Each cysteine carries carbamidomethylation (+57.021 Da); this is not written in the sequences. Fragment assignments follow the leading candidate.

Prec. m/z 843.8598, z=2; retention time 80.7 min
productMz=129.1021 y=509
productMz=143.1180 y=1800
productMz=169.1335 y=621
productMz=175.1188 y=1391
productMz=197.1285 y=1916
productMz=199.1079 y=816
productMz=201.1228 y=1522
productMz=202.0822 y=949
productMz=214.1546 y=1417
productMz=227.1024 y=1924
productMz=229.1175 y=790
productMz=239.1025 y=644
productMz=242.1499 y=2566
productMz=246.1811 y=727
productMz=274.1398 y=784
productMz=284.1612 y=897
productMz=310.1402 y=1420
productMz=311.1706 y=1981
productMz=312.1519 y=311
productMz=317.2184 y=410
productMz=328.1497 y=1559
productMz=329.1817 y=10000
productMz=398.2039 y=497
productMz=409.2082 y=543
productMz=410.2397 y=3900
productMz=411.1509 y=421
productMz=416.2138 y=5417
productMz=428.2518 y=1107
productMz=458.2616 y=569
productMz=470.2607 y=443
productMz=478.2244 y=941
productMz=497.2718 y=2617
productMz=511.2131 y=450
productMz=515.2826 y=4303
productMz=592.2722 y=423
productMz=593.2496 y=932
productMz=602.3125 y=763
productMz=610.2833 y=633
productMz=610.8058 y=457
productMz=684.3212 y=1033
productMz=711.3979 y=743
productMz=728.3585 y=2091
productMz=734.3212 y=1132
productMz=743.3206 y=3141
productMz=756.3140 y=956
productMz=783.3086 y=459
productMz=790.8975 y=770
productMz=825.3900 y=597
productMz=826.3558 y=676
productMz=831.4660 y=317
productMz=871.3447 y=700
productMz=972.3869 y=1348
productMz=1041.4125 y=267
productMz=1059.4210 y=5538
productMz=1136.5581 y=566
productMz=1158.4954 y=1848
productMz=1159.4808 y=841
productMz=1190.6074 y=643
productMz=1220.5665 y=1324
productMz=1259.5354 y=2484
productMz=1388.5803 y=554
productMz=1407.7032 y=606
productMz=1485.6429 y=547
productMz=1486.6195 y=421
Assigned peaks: 175.1188 -> y1, 478.2244 -> y4, 593.2496 -> y5, 756.3140 -> y6, 871.3447 -> y7, 972.3869 -> y8, 1059.4210 -> y9, 1158.4954 -> y10, 1259.5354 -> y11, 1388.5803 -> y12, 1485.6429 -> y13, 743.3206 -> y13^2, 202.0822 -> b2, 1041.4125 -> y9-H2O, 734.3212 -> y13-H2O^2, 411.1509 -> b4-NH3, 511.2131 -> b5-H2O, 610.2833 -> b6-H2O, 310.1402 -> internal PET-H2O, 328.1497 -> internal PET
Rank 1: SNPETVSTDYDTSDR
How sure: high, 99%
Formula: C67H103N19O32 | Mass error: +2.0 ppm | Share of listed intensity explained: 31% | Cleavages seen: 11 of 14 | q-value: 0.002 | Measured neutral mass: 1685.705 Da | Termini: one end was not made by the enzyme | Order not shown by the fragments: S1-N2, T12-D14

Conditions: Enzymatic digestion was performed using trypsin. The peptide ions were fragmented by HCD; the mass spectrometer was Q Exactive.